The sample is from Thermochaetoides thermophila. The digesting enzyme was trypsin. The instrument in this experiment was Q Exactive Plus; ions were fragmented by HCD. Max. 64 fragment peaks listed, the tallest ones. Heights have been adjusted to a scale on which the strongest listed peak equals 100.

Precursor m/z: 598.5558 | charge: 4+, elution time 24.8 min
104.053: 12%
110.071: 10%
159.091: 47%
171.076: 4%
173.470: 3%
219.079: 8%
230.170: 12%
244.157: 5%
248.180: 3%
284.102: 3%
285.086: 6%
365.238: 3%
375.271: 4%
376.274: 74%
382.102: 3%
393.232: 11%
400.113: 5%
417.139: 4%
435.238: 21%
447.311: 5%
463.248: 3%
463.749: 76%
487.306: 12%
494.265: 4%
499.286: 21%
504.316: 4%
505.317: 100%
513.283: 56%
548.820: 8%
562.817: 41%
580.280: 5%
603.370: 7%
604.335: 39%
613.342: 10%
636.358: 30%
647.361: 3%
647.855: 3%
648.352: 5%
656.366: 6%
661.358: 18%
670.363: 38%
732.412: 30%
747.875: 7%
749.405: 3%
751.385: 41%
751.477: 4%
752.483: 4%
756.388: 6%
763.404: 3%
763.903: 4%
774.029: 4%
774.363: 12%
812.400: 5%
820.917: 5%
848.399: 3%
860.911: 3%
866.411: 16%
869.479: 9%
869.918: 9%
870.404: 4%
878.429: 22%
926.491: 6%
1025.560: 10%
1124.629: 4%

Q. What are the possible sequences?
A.
1. (+229.16)-YPIEHGVVTNWDDMEK(+229.16) - secure

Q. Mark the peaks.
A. 505.32 y2; 463.75 b6^2; 376.27 y1; 513.28 b7^2; 159.09 Imm-W; 751.39 y4; 562.82 b8^2; 604.34 b9-H2O^2; 670.36 b10^2; 732.41 b4; 636.36 y3; 878.43 b13^2; 435.24 b5^2; 661.36 b10-H2O^2; 866.41 y5; 230.17 cleaved tag; 487.31 y2-H2O; 104.05 Imm-M; 393.23 b1; 1025.56 b7; 110.07 Imm-H; 613.34 b9^2; 869.92 b13-NH3^2; 603.37 b3; 926.49 b6; 820.92 b12^2; 244.16 y2-H2O^2; 812.40 b12-NH3^2; 763.90 b11^2+i; 1124.63 b8; 417.14 int(WDD); 848.40 y5-H2O; 763.40 b11^2; 365.24 a1